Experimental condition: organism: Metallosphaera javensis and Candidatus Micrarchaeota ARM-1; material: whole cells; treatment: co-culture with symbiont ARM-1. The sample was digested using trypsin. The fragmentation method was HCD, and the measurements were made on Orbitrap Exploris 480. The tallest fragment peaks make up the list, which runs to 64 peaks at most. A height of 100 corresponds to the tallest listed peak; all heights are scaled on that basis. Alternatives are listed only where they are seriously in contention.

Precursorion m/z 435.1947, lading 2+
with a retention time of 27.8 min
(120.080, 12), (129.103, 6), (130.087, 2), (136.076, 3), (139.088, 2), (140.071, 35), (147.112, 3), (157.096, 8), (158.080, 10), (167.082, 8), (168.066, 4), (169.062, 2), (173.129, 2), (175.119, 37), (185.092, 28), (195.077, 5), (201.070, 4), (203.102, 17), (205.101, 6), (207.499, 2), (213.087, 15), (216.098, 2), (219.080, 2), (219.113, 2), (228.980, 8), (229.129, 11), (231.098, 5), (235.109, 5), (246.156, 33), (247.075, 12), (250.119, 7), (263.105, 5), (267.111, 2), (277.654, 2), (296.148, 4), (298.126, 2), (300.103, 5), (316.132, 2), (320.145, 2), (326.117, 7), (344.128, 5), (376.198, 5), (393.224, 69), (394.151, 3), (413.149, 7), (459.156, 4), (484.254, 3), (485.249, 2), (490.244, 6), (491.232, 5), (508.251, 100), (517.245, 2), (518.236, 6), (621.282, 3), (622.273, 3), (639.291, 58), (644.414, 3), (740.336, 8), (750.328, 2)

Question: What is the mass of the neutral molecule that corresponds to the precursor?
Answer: 868.375 Da = 2 × (m/z − 1.00728).

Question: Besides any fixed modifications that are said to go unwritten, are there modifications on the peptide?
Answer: No modification to report.

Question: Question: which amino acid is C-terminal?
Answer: R = arginine.

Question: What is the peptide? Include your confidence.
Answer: ETMDFAR
ID confidence: almost certain, 99%

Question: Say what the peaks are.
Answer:
175.119: y1
246.156: y2
393.224: y3
508.251: y4
639.291: y5
740.336: y6
231.098: b2
229.129: y2-NH3
376.198: y3-NH3
490.244: y4-H2O
621.282: y5-H2O
213.087: b2-H2O
344.128: b3-H2O
459.156: b4-H2O
203.102: a2
219.080: int MD-CO
219.113: int FA
235.109: int DF-CO
247.075: int MD
263.105: int DF
120.080: F immonium

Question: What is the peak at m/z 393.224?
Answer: It is y3 at m/z 393.224: the last 3 residues (FAR), charge 1+.

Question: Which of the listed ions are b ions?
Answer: b2.